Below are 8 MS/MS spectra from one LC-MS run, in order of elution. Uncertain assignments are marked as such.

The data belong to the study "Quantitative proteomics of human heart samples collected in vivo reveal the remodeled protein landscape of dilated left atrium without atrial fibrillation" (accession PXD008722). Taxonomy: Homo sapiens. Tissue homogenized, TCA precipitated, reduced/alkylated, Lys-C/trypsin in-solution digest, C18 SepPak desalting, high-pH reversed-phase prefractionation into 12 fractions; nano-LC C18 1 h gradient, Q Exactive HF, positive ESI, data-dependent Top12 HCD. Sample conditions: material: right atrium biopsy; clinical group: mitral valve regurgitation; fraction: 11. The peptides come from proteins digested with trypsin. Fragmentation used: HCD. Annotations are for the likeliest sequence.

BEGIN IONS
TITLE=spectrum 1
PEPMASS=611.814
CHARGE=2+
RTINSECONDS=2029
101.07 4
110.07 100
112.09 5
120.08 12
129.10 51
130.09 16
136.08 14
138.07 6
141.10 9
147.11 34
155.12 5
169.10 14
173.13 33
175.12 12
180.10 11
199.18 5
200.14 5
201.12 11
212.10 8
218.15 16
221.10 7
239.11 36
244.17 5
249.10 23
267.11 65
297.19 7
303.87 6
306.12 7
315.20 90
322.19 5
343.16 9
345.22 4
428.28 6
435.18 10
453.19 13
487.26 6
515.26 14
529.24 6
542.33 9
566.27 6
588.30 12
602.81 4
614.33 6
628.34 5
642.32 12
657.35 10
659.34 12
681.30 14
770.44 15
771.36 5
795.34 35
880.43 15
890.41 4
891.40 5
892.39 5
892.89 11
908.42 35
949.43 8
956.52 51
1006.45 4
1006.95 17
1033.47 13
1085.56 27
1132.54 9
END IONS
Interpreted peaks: 110.07 [H immonium] | 129.10 [y1-H2O] | 130.09 [y1-NH3] | 141.10 [internal PA-CO] | 147.11 [y1] | 169.10 [internal PA] | 200.14 [y2-H2O] | 201.12 [y2-NH3] | 218.15 [y2] | 239.11 [a2] | 249.10 [b2-H2O] | 267.11 [b2] | 297.19 [y3-H2O] | 315.20 [y3] | 343.16 [internal LN[+0.9840]N] | 428.28 [y4] | 435.18 [b3-H2O] | 453.19 [b3] | 529.24 [internal WLN[+0.9840]N] | 542.33 [y5] | 566.27 [b4] | 602.81 [parent-H2O++] | 657.35 [y6] | 681.30 [b5] | 770.44 [y7] | 795.34 [b6] | 880.43 [a7] | 890.41 [b7-H2O] | 891.40 [b7-NH3] | 908.42 [b7] | 956.52 [y8] | 1085.56 [y9]
Call: HEWLN[+0.9840]NLPAK (almost certain, 99%)
Share of listed intensity explained: 72% | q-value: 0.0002

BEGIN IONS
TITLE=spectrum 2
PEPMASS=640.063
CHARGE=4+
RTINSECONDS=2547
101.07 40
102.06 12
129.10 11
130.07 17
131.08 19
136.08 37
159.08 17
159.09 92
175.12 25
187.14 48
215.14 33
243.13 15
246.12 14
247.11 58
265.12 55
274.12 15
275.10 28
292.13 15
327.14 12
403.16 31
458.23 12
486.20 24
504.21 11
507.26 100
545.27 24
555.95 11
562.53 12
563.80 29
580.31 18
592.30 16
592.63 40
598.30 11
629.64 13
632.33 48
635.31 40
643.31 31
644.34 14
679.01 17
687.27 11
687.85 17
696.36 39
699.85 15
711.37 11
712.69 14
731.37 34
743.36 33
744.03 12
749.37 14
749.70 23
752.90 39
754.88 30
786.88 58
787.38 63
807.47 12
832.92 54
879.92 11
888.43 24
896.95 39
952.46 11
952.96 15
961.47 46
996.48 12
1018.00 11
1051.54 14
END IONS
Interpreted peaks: 101.07 [Q immonium] | 102.06 [a1] | 136.08 [Y immonium] | 175.12 [y1] | 187.14 [internal TL-CO] | 215.14 [internal TL] | 243.13 [internal LE] | 265.12 [a2] | 275.10 [b2-H2O] | 292.13 [internal YQ] | 403.16 [b3-H2O] | 504.21 [b4-H2O] | 507.26 [y8++] | 563.80 [y9++] | 598.30 [y14+++] | 632.33 [y10++] | 635.31 [b5] | 679.01 [y16+++] | 687.85 [y11-NH3++] | 696.36 [y11++] | 712.69 [y17+++] | 752.90 [y12++] | 832.92 [y13++] | 888.43 [y14-NH3++] | 896.95 [y14++] | 952.46 [y15-H2O++] | 952.96 [y15-NH3++] | 961.47 [y15++] | 996.48 [y8-NH3] | 1018.00 [y16++]
Call: EYQTLEQC[+57.0215]LQHIPVNEENRR via the M+1 peak (almost certain, 99%)
Share of listed intensity explained: 53% | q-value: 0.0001

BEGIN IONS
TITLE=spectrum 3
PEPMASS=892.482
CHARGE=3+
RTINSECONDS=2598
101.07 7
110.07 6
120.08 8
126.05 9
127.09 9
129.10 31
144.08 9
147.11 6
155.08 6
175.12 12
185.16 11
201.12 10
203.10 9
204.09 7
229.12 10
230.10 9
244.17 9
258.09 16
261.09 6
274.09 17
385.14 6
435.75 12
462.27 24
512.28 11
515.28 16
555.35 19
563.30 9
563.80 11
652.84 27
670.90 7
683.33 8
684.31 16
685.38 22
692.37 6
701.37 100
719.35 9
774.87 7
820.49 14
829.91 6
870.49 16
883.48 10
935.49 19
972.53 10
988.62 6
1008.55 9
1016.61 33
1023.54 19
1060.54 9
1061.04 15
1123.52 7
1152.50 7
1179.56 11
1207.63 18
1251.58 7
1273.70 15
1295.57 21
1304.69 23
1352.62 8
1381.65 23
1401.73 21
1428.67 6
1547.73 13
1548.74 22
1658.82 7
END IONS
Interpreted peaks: 127.09 [internal PG-CO] | 129.10 [y1-H2O] | 147.11 [y1] | 155.08 [internal PG] | 201.12 [a2] | 229.12 [b2] | 230.10 [internal PC[+57.0215]-CO] | 244.17 [y2] | 258.09 [internal PC[+57.0215]] | 462.27 [internal PPAPV] | 512.28 [y11++] | 515.28 [y5] | 555.35 [b5] | 652.84 [y14++] | 685.38 [y7] | 692.37 [y15-H2O++] | 701.37 [y15++] | 820.49 [b8] | 829.91 [y17++] | 988.62 [a10] | 1016.61 [b10] | 1023.54 [y11] | 1060.54 [y22++] | 1061.04 [y22++ isotope] | 1207.63 [y13] | 1273.70 [b12] | 1304.69 [y14] | 1401.73 [y15] | 1658.82 [y17]
Call: VEVKVPPAPVPC[+57.0215]PPPSPGPSAVPSSPK via the M+1 peak (highly likely, 90%)
Share of listed intensity explained: 58% | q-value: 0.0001

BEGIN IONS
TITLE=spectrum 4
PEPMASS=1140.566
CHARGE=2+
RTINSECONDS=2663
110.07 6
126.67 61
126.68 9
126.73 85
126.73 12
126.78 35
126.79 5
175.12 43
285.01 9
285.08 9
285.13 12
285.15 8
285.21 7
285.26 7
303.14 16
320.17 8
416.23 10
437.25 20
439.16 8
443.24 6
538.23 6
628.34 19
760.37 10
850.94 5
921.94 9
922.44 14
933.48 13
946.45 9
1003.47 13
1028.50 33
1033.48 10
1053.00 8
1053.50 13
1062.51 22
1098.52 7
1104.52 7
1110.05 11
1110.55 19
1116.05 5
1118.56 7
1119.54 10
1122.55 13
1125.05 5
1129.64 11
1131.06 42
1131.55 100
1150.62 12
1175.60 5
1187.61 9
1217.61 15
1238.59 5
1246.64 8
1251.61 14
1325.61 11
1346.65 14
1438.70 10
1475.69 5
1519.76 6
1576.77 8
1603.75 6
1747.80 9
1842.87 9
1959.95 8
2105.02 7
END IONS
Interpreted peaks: 110.07 [H immonium] | 175.12 [y1] | 303.14 [b2-NH3] | 320.17 [b2] | 416.23 [b3-NH3] | 437.25 [y3] | 760.37 [y6] | 921.94 [b16++] | 922.44 [b16++ isotope] | 933.48 [b8] | 946.45 [y7] | 1003.47 [b17++] | 1033.48 [y8] | 1053.00 [b18++] | 1053.50 [b18++ isotope] | 1062.51 [b9] | 1104.52 [y9] | 1131.06 [parent-H2O++] | 1131.55 [parent-NH3++] | 1175.60 [b10] | 1217.61 [y10] | 1246.64 [b11] | 1346.65 [y11] | 1475.69 [y12] | 1519.76 [b13] | 1576.77 [b14] | 1603.75 [y13] | 1747.80 [y15] | 1842.87 [b16] | 1959.95 [y17] | 2105.02 [b18]
Call: YRLVGSQEELASWGHEYVR via the M+1 peak (almost certain, 99%)
Share of listed intensity explained: 49% | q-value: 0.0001

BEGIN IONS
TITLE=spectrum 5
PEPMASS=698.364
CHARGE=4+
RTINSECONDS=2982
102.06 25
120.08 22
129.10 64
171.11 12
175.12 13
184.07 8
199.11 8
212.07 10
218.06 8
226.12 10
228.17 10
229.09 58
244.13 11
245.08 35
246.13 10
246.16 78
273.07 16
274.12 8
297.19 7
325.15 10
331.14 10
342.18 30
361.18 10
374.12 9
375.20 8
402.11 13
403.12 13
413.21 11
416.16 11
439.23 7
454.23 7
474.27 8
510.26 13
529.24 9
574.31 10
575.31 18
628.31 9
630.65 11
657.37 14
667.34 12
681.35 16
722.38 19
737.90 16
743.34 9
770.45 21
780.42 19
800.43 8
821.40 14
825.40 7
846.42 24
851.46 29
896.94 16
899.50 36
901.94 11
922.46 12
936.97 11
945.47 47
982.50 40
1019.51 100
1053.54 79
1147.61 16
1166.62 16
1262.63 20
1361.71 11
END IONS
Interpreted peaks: 102.06 [E immonium] | 120.08 [F immonium] | 171.11 [internal GL] | 175.12 [y1] | 199.11 [internal PT] | 218.06 [internal GC[+57.0215]] | 228.17 [b2] | 244.13 [internal DK] | 246.13 [internal C[+57.0215]I-CO] | 246.16 [y2] | 274.12 [internal C[+57.0215]I] | 297.19 [internal KPA] | 331.14 [internal GC[+57.0215]I] | 361.18 [y3] | 416.16 [internal PTGC[+57.0215]] | 474.27 [y4] | 510.26 [y9++] | 529.24 [internal PTGC[+57.0215]I] | 574.31 [y10++] | 575.31 [y5] | 628.31 [internal PTGC[+57.0215]IV] | 630.65 [y17+++] | 657.37 [b7] | 681.35 [y12++] | 722.38 [y6] | 737.90 [y13++] | 770.45 [b8] | 846.42 [y15++] | 896.94 [y16++] | 899.50 [b9] | 922.46 [y8] | 945.47 [y17++] | 1019.51 [y9] | 1147.61 [y10] | 1262.63 [y11] | 1361.71 [y12]
Call: VKAFGPGLEPTGC[+57.0215]IVDKPAEFTIDAR via the M+2 peak (almost certain, 99%)
Share of listed intensity explained: 55% | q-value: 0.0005

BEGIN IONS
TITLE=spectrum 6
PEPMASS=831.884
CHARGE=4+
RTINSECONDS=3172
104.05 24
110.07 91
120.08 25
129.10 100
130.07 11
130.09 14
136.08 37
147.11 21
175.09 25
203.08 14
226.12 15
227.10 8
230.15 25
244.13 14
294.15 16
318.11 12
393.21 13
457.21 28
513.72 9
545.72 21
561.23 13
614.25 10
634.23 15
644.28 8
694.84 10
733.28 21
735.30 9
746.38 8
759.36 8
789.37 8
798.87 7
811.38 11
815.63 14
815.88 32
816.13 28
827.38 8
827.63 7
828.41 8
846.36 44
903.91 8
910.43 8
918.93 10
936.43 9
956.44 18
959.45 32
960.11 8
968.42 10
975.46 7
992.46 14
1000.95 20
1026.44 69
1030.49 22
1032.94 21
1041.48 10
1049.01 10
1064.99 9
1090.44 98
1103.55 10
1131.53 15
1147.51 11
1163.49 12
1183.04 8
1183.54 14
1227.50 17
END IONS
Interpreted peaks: 104.05 [M immonium] | 110.07 [H immonium] | 120.08 [F immonium] | 129.10 [y1-H2O] | 130.09 [y1-NH3] | 136.08 [Y immonium] | 147.11 [y1] | 175.09 [a2] | 203.08 [b2] | 227.10 [internal PE] | 230.15 [y2-CH4SO] | 244.13 [internal DK] | 294.15 [y2] | 318.11 [b3] | 393.21 [y3-CH4SO] | 457.21 [y3] | 513.72 [y8-CH4SO++] | 545.72 [y8++] | 561.23 [b5] | 614.25 [y9++] | 634.23 [internal PEEYD] | 694.84 [b13++] | 733.28 [b7] | 735.30 [y5] | 759.36 [b14++] | 798.87 [y27++++] | 815.63 [parent-CH4SO++++] | 815.88 [parent-CH4SO++++ isotope] | 816.13 [parent-CH4SO++++ 2nd isotope] | 827.38 [parent-NH3++++] | 827.63 [parent-NH3++++ isotope] | 846.36 [b8] | 903.91 [y14++] | 910.43 [b17-NH3++] | 918.93 [b17++] | 936.43 [y15-CH4SO++] | 956.44 [b25+++] | 959.45 [b9] | 960.11 [y24+++] | 968.42 [y15++] | 1000.95 [y16-CH4SO++] | 1026.44 [y8-CH4SO] | 1030.49 [b10] | 1032.94 [y16++] | 1049.01 [b19++] | 1090.44 [y8] | 1131.53 [b11] | 1147.51 [y18++] | 1163.49 [y9-CH4SO] | 1183.04 [y19++] | 1183.54 [y19++ isotope] | 1227.50 [y9]
Call: MADKDGDLIATKEEFTAFLHPEEYDYM[+15.9949]K via the M+1 peak (almost certain, 99%)
Share of listed intensity explained: 91% | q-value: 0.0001

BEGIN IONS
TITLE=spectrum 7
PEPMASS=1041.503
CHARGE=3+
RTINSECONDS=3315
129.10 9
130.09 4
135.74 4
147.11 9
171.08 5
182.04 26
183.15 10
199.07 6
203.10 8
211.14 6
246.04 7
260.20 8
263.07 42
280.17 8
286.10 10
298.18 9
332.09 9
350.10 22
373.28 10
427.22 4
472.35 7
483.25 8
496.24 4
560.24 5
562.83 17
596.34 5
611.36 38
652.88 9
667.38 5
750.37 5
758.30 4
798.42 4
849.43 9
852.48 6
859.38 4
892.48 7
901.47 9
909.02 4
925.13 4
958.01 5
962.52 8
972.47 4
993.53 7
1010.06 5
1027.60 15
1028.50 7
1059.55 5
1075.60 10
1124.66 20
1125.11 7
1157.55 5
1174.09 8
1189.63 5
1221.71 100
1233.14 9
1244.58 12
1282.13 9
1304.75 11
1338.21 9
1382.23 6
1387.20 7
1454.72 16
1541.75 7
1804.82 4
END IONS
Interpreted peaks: 129.10 [y1-H2O] | 130.09 [y1-NH3] | 147.11 [y1] | 183.15 [internal PL-CO] | 199.07 [b2-CH4SO] | 211.14 [internal PL] | 260.20 [y2] | 263.07 [b2] | 280.17 [internal SPL-H2O] | 286.10 [b3-CH4SO] | 298.18 [internal SPL] | 332.09 [b3-H2O] | 350.10 [b3] | 373.28 [y3] | 427.22 [internal PLSE] | 472.35 [y4] | 496.24 [b5-CH4SO] | 560.24 [b5] | 562.83 [y10++] | 611.36 [y11++] | 652.88 [y12-H3PO4++] | 758.30 [b7-H2O] | 852.48 [y16-H3PO4++] | 901.47 [y16++] | 909.02 [y17-H3PO4++] | 925.13 [y25+++] | 958.01 [y17++] | 993.53 [y18++] | 1010.06 [y19-H3PO4++] | 1027.60 [y9] | 1124.66 [y10] | 1125.11 [y21-H3PO4++] | 1174.09 [y21++] | 1189.63 [y22-H3PO4++] | 1221.71 [y11] | 1233.14 [y23-H3PO4++] | 1282.13 [y23++] | 1304.75 [y12-H3PO4] | 1338.21 [y25-H3PO4++] | 1387.20 [y25++]
Call: DM[+15.9949]SPLSETEMALGKDVT[+79.9663]PPPETEVVLIK (almost certain, 98%)
Share of listed intensity explained: 73% | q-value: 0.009

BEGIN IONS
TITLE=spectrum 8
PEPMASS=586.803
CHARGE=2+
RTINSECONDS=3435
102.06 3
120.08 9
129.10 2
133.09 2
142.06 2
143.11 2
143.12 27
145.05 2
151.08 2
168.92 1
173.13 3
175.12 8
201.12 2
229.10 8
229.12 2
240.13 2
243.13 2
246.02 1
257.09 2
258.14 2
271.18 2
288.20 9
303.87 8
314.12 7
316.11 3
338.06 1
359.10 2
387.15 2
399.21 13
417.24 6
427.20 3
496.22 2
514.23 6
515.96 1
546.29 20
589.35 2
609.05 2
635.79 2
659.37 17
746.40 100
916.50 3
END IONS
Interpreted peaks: 102.06 [E immonium] | 173.13 [internal IS-CO] | 175.12 [y1] | 201.12 [internal IS] | 229.10 [a2] | 240.13 [internal GIS-H2O] | 243.13 [internal LE] | 257.09 [b2] | 258.14 [internal GIS] | 271.18 [y2-NH3] | 288.20 [y2] | 314.12 [b3] | 399.21 [a4] | 417.24 [y3] | 427.20 [b4] | 496.22 [b5-H2O] | 514.23 [b5] | 546.29 [y4] | 659.37 [y5] | 746.40 [y6] | 916.50 [y8]
Call: C[+39.9949]LGISLEELR (more likely than not, 75%); something unlisted (less likely, 25%)